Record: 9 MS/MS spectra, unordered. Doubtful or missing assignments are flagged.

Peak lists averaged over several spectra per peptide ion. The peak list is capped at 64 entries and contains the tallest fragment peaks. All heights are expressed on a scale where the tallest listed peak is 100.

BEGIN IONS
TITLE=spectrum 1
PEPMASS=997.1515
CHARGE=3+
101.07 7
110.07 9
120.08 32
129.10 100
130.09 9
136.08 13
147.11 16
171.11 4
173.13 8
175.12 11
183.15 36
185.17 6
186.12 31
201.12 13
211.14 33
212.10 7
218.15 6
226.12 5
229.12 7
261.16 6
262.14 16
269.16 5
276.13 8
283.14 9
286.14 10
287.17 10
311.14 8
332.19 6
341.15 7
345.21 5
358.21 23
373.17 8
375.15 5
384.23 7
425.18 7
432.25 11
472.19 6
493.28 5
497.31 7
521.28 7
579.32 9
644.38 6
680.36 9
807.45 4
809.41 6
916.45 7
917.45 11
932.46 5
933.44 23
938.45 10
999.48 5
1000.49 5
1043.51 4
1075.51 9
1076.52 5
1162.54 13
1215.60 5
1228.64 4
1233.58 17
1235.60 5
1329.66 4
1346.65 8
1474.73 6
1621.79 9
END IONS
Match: TGKPIFYTSADSVFQIAC[+57.0215]HEGTFGLDK
Reliability: fairly high
Formula: C135H201N33O42S; Theoretical neutral mass: 2988.4328 Da; Intensity explained: 46%; Residues the ladder does not order: T1-K3, T8-G21, G24-L25
Identified fragments: 147.11 y1 | 262.14 y2 | 432.25 y4 | 579.32 y5 | 680.36 y6 | 287.17 b3 | 384.23 b4 | 497.31 b5 | 644.38 b6 | 807.45 b7 | 129.10 y1-H2O | 130.09 y1-NH3 | 269.16 b3-H2O | 286.14 internal GLD | 358.21 internal PIF | 373.17 internal ADSV | 375.15 internal TSAD | 425.18 internal HEGT | 521.28 internal PIFY | 101.07 imm. Q | 110.07 imm. H | 120.08 imm. F | 136.08 imm. Y

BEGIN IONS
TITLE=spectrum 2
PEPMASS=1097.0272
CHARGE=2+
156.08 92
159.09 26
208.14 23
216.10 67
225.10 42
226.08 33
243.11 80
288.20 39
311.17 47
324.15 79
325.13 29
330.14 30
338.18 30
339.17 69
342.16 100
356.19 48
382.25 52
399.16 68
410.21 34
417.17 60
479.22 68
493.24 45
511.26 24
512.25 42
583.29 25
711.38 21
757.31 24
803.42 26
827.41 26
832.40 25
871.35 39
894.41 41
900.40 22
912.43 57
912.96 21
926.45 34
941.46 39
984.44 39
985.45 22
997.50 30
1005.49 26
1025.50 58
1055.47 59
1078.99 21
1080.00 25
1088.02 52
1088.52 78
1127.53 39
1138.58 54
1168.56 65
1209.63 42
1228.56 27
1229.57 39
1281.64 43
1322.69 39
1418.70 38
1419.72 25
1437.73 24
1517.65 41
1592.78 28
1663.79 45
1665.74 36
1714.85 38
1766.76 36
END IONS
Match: TNNSIASSHILALNYDHWH
Reliability: high
Formula: C97H141N29O30; Theoretical neutral mass: 2192.0399 Da; Intensity explained: 62%; Residues the ladder does not order: T1-N2, Y15-D16
Identified fragments: 156.08 y1 | 342.16 y2 | 479.22 y3 | 757.31 y5 | 871.35 y6 | 984.44 y7 | 1055.47 y8 | 1168.56 y9 | 1281.64 y10 | 1418.70 y11 | 1592.78 y13 | 1663.79 y14 | 832.40 y14(2+) | 216.10 b2 | 330.14 b3 | 417.17 b4 | 912.43 b9 | 1025.50 b10 | 1138.58 b11 | 1209.63 b12 | 1714.85 b16 | 926.45 b17(2+) | 324.15 y2-H2O | 399.16 b4-H2O | 512.25 b5-H2O | 583.29 b6-H2O | 894.41 b9-H2O | 1419.72 b14-NH3 | 997.50 a10 | 1088.02 parent-H2O(2+) | 1088.52 parent-NH3(2+) | 225.10 internal SH | 338.18 internal SHI | 159.09 imm. W | 985.45 y7 iso1

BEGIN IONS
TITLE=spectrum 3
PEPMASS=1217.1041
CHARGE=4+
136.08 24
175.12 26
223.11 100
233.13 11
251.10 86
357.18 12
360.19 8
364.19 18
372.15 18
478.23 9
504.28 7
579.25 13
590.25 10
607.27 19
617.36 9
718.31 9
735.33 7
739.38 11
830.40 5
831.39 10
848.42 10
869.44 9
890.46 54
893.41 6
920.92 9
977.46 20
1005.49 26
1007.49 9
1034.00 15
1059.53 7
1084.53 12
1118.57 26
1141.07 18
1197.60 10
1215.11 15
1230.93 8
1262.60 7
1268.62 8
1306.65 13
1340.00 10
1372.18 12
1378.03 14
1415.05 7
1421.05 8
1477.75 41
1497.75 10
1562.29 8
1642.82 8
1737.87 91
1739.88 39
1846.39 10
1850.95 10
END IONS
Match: SYLNEQLTLLYQDYGAHISVQPSQHEIPYPYVIDGSELTLDR
Reliability: fairly high
Formula: C220H330N54O71; Theoretical neutral mass: 4864.3872 Da; Intensity explained: 76%; Residues the ladder does not order: S1-Y2, T8-L9, Y11-D13, Y14-I18, S19-Q21, P22-E26, P28-Y29, P30-V32, G35-E37, T39-D41
Identified fragments: 175.12 y1 | 504.28 y4 | 617.36 y5 | 890.46 y8 | 1005.49 y9 | 1118.57 y10 | 1477.75 y13 | 739.38 y13(2+) | 1737.87 y15 | 869.44 y15(2+) | 1850.95 y16 | 1215.11 y21(2+) | 1372.18 y24(2+) | 1642.82 y29(2+) | 1230.93 y32(3+) | 1268.62 y33(3+) | 1340.00 y35(3+) | 251.10 b2 | 364.19 b3 | 478.23 b4 | 607.27 b5 | 735.33 b6 | 848.42 b7 | 590.25 b5-NH3 | 718.31 b6-NH3 | 830.40 b7-H2O | 831.39 b7-NH3 | 223.11 a2 | 357.18 internal LNE | 360.19 internal PYV | 372.15 internal NEQ | 579.25 internal PSQHE | 136.08 imm. Y

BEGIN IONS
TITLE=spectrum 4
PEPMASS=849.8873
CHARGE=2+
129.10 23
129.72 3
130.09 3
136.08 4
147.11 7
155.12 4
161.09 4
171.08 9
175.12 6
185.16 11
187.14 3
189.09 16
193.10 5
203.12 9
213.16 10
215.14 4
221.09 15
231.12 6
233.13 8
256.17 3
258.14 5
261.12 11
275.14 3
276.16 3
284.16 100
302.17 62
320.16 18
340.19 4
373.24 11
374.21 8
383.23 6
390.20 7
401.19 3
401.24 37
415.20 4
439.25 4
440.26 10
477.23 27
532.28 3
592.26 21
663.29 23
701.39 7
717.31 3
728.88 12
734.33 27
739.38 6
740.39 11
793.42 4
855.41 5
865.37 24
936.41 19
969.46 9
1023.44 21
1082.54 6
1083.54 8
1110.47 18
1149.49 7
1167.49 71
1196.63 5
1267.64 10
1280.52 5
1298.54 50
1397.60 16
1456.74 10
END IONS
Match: STIVMGSSAMAADSNEK
Reliability: high
Formula: C67H115N19O28S2; Theoretical neutral mass: 1697.7600 Da; Intensity explained: 77%; Residues the ladder does not order: S1-T2
Identified fragments: 147.11 y1 | 276.16 y2 | 390.20 y3 | 477.23 y4 | 592.26 y5 | 663.29 y6 | 734.33 y7 | 865.37 y8 | 936.41 y9 | 1023.44 y10 | 1110.47 y11 | 1167.49 y12 | 1298.54 y13 | 1397.60 y14 | 189.09 b2 | 302.17 b3 | 401.24 b4 | 532.28 b5 | 129.10 y1-H2O | 130.09 y1-NH3 | 258.14 y2-H2O | 717.31 y7-NH3 | 1149.49 y12-H2O | 1280.52 y13-H2O | 171.08 b2-H2O | 284.16 b3-H2O | 383.23 b4-H2O | 161.09 a2 | 373.24 a4 | 185.16 internal IV-CO | 187.14 internal TI-CO | 203.12 internal VM-CO | 213.16 internal IV | 215.14 internal TI | 231.12 internal VM

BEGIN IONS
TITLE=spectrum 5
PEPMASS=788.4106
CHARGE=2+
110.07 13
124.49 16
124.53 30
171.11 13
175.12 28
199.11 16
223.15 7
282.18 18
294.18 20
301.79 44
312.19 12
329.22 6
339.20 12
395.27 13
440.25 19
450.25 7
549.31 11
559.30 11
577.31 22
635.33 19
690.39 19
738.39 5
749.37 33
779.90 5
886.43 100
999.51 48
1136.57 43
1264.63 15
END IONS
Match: TPLQHIHNGQGAFR
Reliability: high
Formula: C69H106N24O19; Theoretical neutral mass: 1574.8066 Da; Intensity explained: 77%; Residues the ladder does not order: T1-P2, G9-Q10, G11-F13
Identified fragments: 175.12 y1 | 450.25 y4 | 635.33 y6 | 749.37 y7 | 886.43 y8 | 999.51 y9 | 1136.57 y10 | 1264.63 y11 | 199.11 b2 | 312.19 b3 | 440.25 b4 | 577.31 b5 | 690.39 b6 | 294.18 b3-H2O | 559.30 b5-H2O | 171.11 a2 | 549.31 a5 | 779.90 parent-NH3(2+) | 339.20 internal PLQ | 110.07 imm. H

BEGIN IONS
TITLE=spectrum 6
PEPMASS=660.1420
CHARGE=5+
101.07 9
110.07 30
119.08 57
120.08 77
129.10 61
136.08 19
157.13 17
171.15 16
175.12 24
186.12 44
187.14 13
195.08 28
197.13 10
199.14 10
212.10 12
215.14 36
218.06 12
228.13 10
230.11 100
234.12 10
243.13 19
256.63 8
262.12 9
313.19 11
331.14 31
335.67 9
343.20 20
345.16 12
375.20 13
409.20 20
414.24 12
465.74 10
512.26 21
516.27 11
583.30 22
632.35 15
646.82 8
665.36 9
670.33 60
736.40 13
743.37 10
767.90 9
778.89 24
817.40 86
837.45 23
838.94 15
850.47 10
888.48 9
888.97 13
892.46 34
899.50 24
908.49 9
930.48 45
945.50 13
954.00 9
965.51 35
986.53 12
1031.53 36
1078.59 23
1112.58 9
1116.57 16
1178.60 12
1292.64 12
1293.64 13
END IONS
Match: TQLAIGKPTPLGAHYDGQGVNFTLFSAHAER
Reliability: fairly high
Formula: C148H226N42O44; Theoretical neutral mass: 3295.6738 Da; Intensity explained: 57%; Residues the ladder does not order: T1-Q2, I5-V20, A29-E30
Identified fragments: 175.12 y1 | 375.20 y3 | 512.26 y4 | 256.63 y4(2+) | 583.30 y5 | 670.33 y6 | 335.67 y6(2+) | 817.40 y7 | 409.20 y7(2+) | 930.48 y8 | 465.74 y8(2+) | 1031.53 y9 | 516.27 y9(2+) | 1178.60 y10 | 1292.64 y11 | 646.82 y11(2+) | 230.11 b2 | 343.20 b3 | 414.24 b4 | 212.10 b2-H2O | 186.12 internal GK | 187.14 internal TL-CO | 197.13 internal TL-H2O | 215.14 internal TL | 234.12 internal NF-CO | 262.12 internal NF | 313.19 internal QLA | 101.07 imm. Q | 110.07 imm. H | 120.08 imm. F | 136.08 imm. Y | 1293.64 y11 iso1

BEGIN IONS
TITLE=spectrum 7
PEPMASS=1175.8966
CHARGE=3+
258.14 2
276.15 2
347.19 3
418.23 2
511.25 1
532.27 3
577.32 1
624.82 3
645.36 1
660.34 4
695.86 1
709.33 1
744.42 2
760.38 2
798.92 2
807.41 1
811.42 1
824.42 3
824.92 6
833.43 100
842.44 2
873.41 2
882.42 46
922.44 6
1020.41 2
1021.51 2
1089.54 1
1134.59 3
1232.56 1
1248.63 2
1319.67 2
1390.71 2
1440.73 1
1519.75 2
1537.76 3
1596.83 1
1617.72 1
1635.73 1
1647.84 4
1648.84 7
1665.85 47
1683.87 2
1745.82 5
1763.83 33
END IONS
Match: SRT[+79.9663]HLTEDVINAAEKLVAIGC[+57.0215]FC[+57.0215]IGTN[+0.9840]QVDL
Reliability: low
Close rivals: S[+79.9663]RTHLTEDVINAAEKLVAIGC[+57.0215]FC[+57.0215]IGTN[+0.9840]QVDL - very low; SRTHLT[+79.9663]EDVINAAEKLVAIGC[+57.0215]FC[+57.0215]IGTN[+0.9840]QVDL - very low
The fragments leave the site open.
Identified fragments for the leading candidate: 1020.41 b8 | 1232.56 b10 | 709.33 b12(2+) | 1617.72 b14 | 1745.82 b15 | 873.41 b15(2+) | 1763.83 y16-NH3 | 577.32 b5-H3PO4 | 807.41 b7-H3PO4 | 922.44 b8-H3PO4 | 1021.51 b9-H3PO4 | 511.25 b9-H3PO4(2+) | 1134.59 b10-H3PO4 | 1248.63 b11-H3PO4 | 624.82 b11-H3PO4(2+) | 1319.67 b12-H3PO4 | 660.34 b12-H3PO4(2+) | 1390.71 b13-H3PO4 | 695.86 b13-H3PO4(2+) | 1519.75 b14-H3PO4 | 760.38 b14-H3PO4(2+) | 1647.84 b15-H3PO4 | 824.42 b15-H3PO4(2+) | 824.92 b15-H3PO4(2+) iso1 | 1648.84 b15-H3PO4 iso1

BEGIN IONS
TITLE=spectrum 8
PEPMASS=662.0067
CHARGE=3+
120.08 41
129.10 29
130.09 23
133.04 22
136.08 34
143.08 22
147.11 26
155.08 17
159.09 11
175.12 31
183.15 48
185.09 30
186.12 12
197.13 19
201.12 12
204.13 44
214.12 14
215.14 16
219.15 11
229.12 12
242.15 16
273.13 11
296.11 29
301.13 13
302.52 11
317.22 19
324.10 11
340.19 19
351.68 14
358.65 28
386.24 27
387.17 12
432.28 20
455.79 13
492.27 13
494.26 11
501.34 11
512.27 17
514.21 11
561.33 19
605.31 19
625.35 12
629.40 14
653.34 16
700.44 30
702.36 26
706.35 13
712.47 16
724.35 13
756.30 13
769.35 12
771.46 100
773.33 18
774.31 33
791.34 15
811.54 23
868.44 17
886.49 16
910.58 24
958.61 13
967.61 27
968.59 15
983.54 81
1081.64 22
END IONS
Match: TTC[+57.0215]IGNSGPLPDPIETAIK
Reliability: fairly high
Formula: C85H142N22O30S; Theoretical neutral mass: 1982.9983 Da; Intensity explained: 38%; Residues the ladder does not order: T1-G8, P9-L10, P13-I14, T16-I18
Identified fragments: 147.11 y1 | 432.28 y4 | 561.33 y5 | 771.46 y7 | 386.24 y7(2+) | 886.49 y8 | 983.54 y9 | 492.27 y9(2+) | 791.34 b8 | 129.10 y1-H2O | 130.09 y1-NH3 | 185.09 b2-H2O | 773.33 b8-H2O | 774.31 b8-NH3 | 340.19 internal PIE | 512.27 internal PIETA | 625.35 internal PIETAI | 133.04 imm. C(cam)

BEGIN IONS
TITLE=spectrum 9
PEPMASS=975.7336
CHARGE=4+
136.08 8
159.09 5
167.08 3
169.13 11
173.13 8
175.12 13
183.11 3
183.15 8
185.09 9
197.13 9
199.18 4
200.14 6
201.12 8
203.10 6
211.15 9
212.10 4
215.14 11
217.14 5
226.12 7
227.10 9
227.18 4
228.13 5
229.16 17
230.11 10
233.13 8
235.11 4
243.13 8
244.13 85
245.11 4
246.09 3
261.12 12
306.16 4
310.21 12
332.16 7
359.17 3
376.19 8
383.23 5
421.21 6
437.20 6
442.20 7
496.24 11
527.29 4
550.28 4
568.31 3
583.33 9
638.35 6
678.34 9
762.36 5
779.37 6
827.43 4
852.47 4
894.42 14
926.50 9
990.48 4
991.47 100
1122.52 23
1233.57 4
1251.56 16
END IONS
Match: TTFAMNLVEN[+0.9840]AAMLQDKPVLIFSLEMPSEQIMMR
Reliability: medium
Close rivals: TTFAMN[+0.9840]LVENAAMLQDKPVLIFSLEMPSEQIMMR - very low
The fragments leave the site open.
Identified fragments for the leading candidate: 175.12 y1 | 306.16 y2 | 437.20 y3 | 550.28 y4 | 678.34 y5 | 894.42 y7 | 991.47 y8 | 496.24 y8(2+) | 1251.56 y10 | 203.10 b2 | 421.21 b4 | 779.37 b7 | 1122.52 b10 | 1233.57 y10-H2O | 185.09 b2-H2O | 332.16 b3-H2O | 762.36 b7-NH3 | 990.48 b9-NH3 | 169.13 internal PV-CO | 173.13 internal SL-CO | 183.11 internal SL-H2O | 197.13 internal PV | 199.18 internal LI-CO | 200.14 internal NL-CO | 201.12 internal SL | 215.14 internal LE-CO | 227.18 internal LI | 228.13 internal NL | 235.11 internal FS | 243.13 internal LE | 244.13 internal DK | 246.09 internal MN | 310.21 internal PVL | 359.17 internal MNL | 442.20 internal PSEQ

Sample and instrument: Sample from Escherichia coli. Fragmentation was carried out by HCD.